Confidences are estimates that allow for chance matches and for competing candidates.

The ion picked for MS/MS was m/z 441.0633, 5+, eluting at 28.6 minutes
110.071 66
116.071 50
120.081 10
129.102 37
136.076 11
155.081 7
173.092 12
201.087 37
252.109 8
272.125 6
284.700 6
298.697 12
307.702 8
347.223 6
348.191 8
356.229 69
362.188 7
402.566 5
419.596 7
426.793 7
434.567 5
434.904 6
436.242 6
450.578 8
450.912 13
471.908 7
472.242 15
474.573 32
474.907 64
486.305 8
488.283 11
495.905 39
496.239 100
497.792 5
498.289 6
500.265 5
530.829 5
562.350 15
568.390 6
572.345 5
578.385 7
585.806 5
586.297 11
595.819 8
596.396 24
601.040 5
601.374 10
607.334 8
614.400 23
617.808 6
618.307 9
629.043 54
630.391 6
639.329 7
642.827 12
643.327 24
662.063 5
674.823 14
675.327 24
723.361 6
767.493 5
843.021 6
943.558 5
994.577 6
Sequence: AEALIKHKPSVKGRAQLGVQA (highly likely)
Chemical formula: C97H169N31O27 | Calculated monoisotopic mass: 2200.2804 Da | Intensity explained: 19% | Cleavages seen: 6 of 20 | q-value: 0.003 | Protein match: T-complex protein 1 subunit zeta (CCT6A, P40227) | Location: 419-439 | Organism: Homo sapiens | Precursor neutral mass: 2200.280 Da | Order not shown by the fragments: A1-E2, K6-Q16, L17-G18, Q20-A21
Peak assignments:
- b2, 201.09
- b3, 272.13
- b5, 498.29
- b16+++, 572.35
- b18+++, 629.04
- b19+++, 662.06
- a2, 173.09
- imm H, 110.07

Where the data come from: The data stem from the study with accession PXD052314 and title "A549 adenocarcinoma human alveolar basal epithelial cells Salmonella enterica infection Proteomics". The study covers Escherichia coli and Homo sapiens. The sample: strain: A549; material: cells. The experiment did not involve protease digestion of the sample. Setup: Orbitrap Exploris 480, HCD.